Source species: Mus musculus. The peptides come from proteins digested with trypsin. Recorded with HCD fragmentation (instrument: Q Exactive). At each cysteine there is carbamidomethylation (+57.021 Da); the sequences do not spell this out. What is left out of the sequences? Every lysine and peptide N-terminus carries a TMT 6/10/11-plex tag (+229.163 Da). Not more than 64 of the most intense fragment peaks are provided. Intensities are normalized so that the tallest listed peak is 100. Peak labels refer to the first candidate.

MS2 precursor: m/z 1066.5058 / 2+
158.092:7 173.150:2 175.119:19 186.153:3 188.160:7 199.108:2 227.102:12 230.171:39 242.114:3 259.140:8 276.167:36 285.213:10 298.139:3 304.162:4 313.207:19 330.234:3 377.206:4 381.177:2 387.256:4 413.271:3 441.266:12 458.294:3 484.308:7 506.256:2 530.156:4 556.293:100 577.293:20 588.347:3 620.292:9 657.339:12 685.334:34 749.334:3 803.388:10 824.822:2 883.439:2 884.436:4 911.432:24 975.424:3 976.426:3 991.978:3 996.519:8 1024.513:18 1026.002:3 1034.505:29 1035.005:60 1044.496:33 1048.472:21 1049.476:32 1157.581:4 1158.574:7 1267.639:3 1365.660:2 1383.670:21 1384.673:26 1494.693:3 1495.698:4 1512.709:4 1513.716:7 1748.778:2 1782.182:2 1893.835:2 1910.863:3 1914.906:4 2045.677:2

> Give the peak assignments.
ion	m/z
y1-17	158.092
y1	175.119
cleaved tag	230.171
PGS internal	242.114
y2-17	259.140
y2	276.167
PEA internal	298.139
b1	377.206
b2-64	441.266
y4	506.256
b3-64	556.293
y5	577.293
b3	620.292
b4-64	685.334
b4	749.334
y7	803.388
b6-64	911.432
b6	975.424
b6 13C	976.426
b7-64	1024.513
prec-64(2+)	1034.505
prec-64(2+) 13C	1035.005
y10	1044.496
y11	1157.581
y13-18	1365.660
y13	1383.670
y13 13C	1384.673
y14-17	1495.698
y14	1512.709

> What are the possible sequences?
M[Oxidation]QDEPELPGSPEATETR [99%]

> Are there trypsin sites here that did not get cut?
No site was missed.

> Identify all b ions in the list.
b1, b3, b4 and b6.

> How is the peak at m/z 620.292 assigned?
The ion at m/z 620.292 is b3, corresponding to the first 3 residues (MQD), charge 1+.